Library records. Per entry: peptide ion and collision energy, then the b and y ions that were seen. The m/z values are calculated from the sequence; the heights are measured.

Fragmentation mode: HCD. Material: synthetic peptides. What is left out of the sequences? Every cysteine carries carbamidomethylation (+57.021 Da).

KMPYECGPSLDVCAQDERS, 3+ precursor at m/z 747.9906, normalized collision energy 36
106.050  6% y1
260.143  18% b2
262.151  21% y2
391.194  75% y3
433.177  8% y7++
433.680  6% b7++
506.221  27% y4
520.259  8% b4
634.279  45% y5
649.301  8% b5
705.316  75% y6
809.332  7% b6
865.347  100% y7
866.354  48% b7
964.415  26% y8
1050.438  12% b9
1079.442  22% y9
1278.549  14% b11
1279.558  11% y11

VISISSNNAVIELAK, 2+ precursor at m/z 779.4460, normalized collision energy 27
147.113  17% y1
213.160  67% b2
218.150  20% y2
300.192  44% b3
331.234  14% y3
460.277  22% y4
500.308  8% b5
573.361  18% y5
629.854  8% y12++
672.429  8% y6
673.370  12% y13++
701.383  7% b7
743.466  7% y7
857.509  14% y8
886.463  7% b9
971.552  16% y9
1058.584  38% y10
1098.615  7% b11
1145.616  100% y11
1227.658  7% b12
1258.700  15% y12
1345.732  65% y13

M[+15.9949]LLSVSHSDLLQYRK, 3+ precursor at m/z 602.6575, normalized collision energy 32
147.113  5% y1
261.127  36% b2
303.214  4% y2
354.214  2% y5++
374.211  27% b3
410.756  4% y6++
461.243  3% b4
466.277  13% y3
493.734  3% b9++
511.785  5% y8++
580.315  27% y9++
594.336  26% y4
606.818  1% b11++
623.831  46% y10++
647.343  1% b6
673.365  20% y11++
707.420  22% y5
716.881  96% y12++
773.423  100% y13++
820.504  22% y6
829.965  16% y14++
935.531  16% y7
986.461  2% b9
1022.563  37% y8
1099.545  1% b10
1159.622  7% y9
1246.654  8% y10